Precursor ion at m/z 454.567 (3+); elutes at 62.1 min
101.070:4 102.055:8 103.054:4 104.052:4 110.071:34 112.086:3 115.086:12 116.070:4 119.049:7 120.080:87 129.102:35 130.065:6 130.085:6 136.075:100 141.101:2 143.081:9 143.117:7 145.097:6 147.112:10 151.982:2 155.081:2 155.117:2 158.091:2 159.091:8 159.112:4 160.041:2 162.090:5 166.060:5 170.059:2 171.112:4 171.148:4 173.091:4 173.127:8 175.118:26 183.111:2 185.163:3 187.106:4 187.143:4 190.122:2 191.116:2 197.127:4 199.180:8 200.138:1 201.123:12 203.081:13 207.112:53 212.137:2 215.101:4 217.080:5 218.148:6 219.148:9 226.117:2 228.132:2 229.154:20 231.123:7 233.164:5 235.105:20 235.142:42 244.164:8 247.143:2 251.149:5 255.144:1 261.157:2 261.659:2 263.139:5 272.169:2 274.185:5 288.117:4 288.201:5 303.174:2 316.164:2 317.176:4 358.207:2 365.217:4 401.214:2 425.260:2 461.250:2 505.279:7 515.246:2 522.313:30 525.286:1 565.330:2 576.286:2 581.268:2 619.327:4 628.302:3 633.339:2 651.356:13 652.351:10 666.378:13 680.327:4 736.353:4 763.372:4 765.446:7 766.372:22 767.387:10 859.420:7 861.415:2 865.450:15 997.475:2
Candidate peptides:
1) YVSFVDEPHIR (confidence 99%)
Monoisotopic mass: 1360.6776 Da; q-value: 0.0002; Taxon: Mus musculus; Neutral mass: 1360.679 Da
Annotation:
102.055	immonium E
110.071	immonium H
112.086	immonium R-NH3
120.080	immonium F
136.075	immonium Y
158.091	y1-NH3
159.112	VS-CO internal
175.118	y1
187.106	VS internal
207.112	SF-CO internal
215.101	VD internal
219.148	FV-CO internal
235.105	SF internal
235.142	a2
247.143	FV internal
251.149	HI internal
261.659	y4++
263.139	b2
288.201	y2
317.176	y5-H2O++
425.260	y3
522.313	y4
633.339	y5-H2O
651.356	y5
766.372	y6
865.450	y7

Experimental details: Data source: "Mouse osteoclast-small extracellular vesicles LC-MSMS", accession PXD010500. In terms of species, the sample is from Mus musculus. Recorded for this sample: strain: RAW264.7; material: small extracellular vesicles from maturing osteoclasts; treatment: RANKL 100 ng/mL and M-CSF 10 ng/mL; medium: alpha-MEM with 10% FBS; extract: 100,000 g pellet, tryptic digest. The enzyme used for digestion was trypsin. The spectra were recorded on Q Exactive.